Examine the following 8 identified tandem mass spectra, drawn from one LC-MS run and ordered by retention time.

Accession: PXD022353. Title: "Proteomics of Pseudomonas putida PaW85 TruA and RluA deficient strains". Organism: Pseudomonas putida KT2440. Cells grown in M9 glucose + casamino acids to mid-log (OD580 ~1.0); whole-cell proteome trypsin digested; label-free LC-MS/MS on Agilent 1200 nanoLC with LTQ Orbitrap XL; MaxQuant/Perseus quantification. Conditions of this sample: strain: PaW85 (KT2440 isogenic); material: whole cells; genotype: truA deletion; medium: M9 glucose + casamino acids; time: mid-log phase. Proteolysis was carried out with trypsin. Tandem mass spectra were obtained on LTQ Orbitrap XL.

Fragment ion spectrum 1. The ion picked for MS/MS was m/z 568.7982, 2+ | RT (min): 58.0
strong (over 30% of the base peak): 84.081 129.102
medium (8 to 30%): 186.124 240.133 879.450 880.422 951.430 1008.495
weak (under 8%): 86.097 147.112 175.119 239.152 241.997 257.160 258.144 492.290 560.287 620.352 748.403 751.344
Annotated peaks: 175.119 y1 +R | 492.290 y4 +AVF | 620.352 y5 +Q | 748.403 y6 +Q | 879.450 y7 +M | 1008.495 y8 +E | 258.144 b2 +KE | 240.133 b2-H2O | 560.287 p-NH3²⁺ | 84.081 Imm-K-NH3
Possible peptides:
* KEMQQAVFR - 0.99

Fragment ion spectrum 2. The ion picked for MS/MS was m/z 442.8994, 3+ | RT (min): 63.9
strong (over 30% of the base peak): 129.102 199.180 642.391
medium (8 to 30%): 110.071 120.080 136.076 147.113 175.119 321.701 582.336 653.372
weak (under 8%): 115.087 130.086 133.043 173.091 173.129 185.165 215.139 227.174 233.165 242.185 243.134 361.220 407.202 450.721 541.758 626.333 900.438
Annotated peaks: 147.113 y1 +K | 582.336 y5 | 653.372 y6 +A | 407.202 y7²⁺ +C(cam) | 900.438 y8 +S | 450.721 y8²⁺ | 227.174 b2 +LL | 129.102 y1-H2O | 130.086 y1-NH3 | 242.185 y2-H2O | 541.758 y10-H2O²⁺ | 199.180 a2 | 110.071 Imm-H | 133.043 Imm-C(cam)
Possible peptides:
* LLEASC(cam)AGQHLK - 0.99

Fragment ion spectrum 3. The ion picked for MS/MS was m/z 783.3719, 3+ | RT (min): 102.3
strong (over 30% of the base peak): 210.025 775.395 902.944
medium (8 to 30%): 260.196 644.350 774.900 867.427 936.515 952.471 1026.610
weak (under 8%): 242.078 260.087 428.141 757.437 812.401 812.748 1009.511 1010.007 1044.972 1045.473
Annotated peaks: 260.196 y2 +IK | 867.427 y15²⁺ | 902.944 y16²⁺ +A | 952.471 y17²⁺ +V | 1009.511 y18²⁺ +N | 260.087 b3 +GSD | 1044.972 b20²⁺ | 242.078 b3-H2O | 428.141 b5-NH3 | 1010.007 y18²⁺+i | 1045.473 b20²⁺+i
Possible peptides:
* GSDANVAGTSNGKEWERDVDIK - 0.90

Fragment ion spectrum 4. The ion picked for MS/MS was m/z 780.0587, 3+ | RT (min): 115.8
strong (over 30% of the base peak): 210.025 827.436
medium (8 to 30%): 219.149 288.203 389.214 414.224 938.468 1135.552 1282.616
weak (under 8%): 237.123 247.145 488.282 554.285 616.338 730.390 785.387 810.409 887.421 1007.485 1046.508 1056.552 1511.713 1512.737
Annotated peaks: 389.214 y3 +NQK | 488.282 y4 +V | 616.338 y6 +GA | 730.390 y7 +N | 827.436 y8 +P | 414.224 y8²⁺ | 1056.552 y10 +TQ | 1046.508 y19²⁺ | 247.145 b2 +VF | 1007.485 b8 | 1135.552 b10 +GA | 1282.616 b11 +F | 1511.713 b13 +TQ | 810.409 y8-NH3 | 938.468 y9-NH3 | 219.149 a2
Possible peptides:
* VFSYRQPEGAFTQPNGAVNQK - 0.90

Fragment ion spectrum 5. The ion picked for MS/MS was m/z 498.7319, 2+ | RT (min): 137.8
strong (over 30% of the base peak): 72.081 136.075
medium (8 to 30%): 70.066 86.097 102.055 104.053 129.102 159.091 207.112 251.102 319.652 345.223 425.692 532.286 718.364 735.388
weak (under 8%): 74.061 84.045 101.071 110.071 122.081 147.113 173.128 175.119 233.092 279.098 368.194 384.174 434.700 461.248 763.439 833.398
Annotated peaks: 147.113 y1 +K | 461.248 y3 +WQ | 532.286 y4 +A | 718.364 y5 +W | 833.398 y6 +D | 279.098 b2 +YD | 129.102 y1-H2O | 251.102 a2 | 84.045 Imm-Q-NH3 | 101.071 Imm-Q | 136.075 Imm-Y | 159.091 Imm-W
Possible peptides:
* YDWAWQK - 0.99

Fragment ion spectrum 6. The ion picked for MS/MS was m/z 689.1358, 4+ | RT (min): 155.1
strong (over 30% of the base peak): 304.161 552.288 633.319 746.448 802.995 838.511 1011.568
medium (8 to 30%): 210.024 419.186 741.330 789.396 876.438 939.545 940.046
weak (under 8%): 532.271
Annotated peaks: 304.161 y2 +ER | 419.186 y3 +D | 532.271 y4 +I | 633.319 y5 +T | 876.438 y8 +SGV | 746.448 b14²⁺ | 802.995 b15²⁺ +L | 838.511 b16²⁺ +A | 939.545 b18²⁺ +SD | 1011.568 b20²⁺ +SG | 940.046 b18²⁺+i
Possible peptides:
* LIVAVGRRPVTTDLLASDSGVTIDER - 0.90

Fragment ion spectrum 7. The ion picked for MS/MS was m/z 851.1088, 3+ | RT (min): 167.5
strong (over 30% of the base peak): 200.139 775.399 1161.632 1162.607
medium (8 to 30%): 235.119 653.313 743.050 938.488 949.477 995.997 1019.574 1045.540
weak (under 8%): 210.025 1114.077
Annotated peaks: 1019.574 y9 | 938.488 y17²⁺ | 995.997 y18²⁺ +D | 1045.540 y19²⁺ +V | 1114.077 y20²⁺ +H | 743.050 y20³⁺ | 1162.607 y21²⁺ +P | 775.399 b7 | 200.139 a2 | 235.119 internal PH
Possible peptides:
* NLPHVDVRDVQGSDPVSLIAYEK - 0.90

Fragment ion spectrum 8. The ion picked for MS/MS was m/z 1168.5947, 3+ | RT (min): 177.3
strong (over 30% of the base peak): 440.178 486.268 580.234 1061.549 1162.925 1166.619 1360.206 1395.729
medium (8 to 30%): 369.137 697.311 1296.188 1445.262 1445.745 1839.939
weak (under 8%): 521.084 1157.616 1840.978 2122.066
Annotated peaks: 486.268 y4 | 1157.616 y10 | 1839.939 y16 | 2122.066 y19 +PNA | 1061.549 y19²⁺ | 1166.619 y21²⁺ +PL | 1296.188 y24²⁺ +GTT | 1360.206 y26²⁺ +GA | 1395.729 y27²⁺ +A | 1445.262 y28²⁺ +V | 369.137 b3-NH3 | 440.178 b4-NH3 | 697.311 b7-NH3 | 1162.925 p-NH3³⁺
Possible peptides:
* QQEASAVAGAGTTPLPNAPTQVAWSDDKLLPVDR - 0.90